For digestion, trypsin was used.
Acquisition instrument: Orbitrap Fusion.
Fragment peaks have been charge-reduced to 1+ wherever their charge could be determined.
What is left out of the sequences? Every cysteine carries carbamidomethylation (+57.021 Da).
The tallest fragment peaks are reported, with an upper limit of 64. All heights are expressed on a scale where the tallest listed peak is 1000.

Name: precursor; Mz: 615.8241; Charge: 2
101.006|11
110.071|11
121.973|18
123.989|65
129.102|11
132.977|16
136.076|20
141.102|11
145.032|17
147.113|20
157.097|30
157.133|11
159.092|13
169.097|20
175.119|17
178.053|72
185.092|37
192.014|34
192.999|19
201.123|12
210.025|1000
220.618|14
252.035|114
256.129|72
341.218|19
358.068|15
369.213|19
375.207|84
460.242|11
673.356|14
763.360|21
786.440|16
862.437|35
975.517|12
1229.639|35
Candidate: SPAIVSDSVPMK (99%)
Modified residues: none | Theoretical neutral mass: 1229.6326 Da | Intensity explained: 18% | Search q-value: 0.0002 | Precursor neutral mass: 1229.634 Da
Annotated peaks:
  147.11 y1
  375.21 y3
  763.36 y7
  862.44 y8
  975.52 y9
  185.09 b2
  256.13 b3
  369.21 b4
  129.10 y1-H2O
  157.10 a2
  341.22 a4